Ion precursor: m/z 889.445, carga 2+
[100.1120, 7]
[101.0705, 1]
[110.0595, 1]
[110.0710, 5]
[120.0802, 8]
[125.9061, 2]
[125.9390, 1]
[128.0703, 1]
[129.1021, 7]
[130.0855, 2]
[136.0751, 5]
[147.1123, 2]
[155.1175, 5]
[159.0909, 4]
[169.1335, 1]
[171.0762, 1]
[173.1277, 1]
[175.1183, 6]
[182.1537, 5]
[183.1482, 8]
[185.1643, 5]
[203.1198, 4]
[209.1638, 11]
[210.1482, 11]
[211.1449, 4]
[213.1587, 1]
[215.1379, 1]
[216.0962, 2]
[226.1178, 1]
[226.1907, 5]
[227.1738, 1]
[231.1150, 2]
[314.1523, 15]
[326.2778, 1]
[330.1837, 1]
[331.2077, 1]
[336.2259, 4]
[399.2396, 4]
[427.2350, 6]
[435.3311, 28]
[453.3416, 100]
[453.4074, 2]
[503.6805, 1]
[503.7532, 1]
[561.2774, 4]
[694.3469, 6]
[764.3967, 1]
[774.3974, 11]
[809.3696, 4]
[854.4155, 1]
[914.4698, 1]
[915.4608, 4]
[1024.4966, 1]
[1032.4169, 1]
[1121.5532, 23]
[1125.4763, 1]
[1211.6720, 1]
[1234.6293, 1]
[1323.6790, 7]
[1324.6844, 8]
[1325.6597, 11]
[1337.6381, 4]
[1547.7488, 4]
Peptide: VMPICLPSKDYAEVGR
Estimated probability: 0.99
Calculated mass: 1776.8903 Da
Matched intensity: 20%
Backbone bonds with an ion: 9 of 15
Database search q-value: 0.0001
Order not fixed by the main ion series: V1-M2, P3-I4, S8-K9, Y11-E13, V14-G15
Assignments: {"Imm-Y": 136.0751, "y1": 175.1183, "a2": 203.1198, "b2": 231.1150, "y3": 331.2077, "y9-H2O++": 503.7532, "y10++": 561.2774, "y6": 694.3469, "y14++": 774.3974, "y7": 809.3696, "y9": 1024.4966, "y10": 1121.5532, "y11": 1234.6293, "y12": 1337.6381, "y14": 1547.7488}

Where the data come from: Species in the dataset: Mycobacterium tuberculosis and Homo sapiens. Recorded for this sample: extract: FASP tryptic digest. Proteolysis was carried out with trypsin. Recorded with HCD fragmentation (instrument: Q Exactive).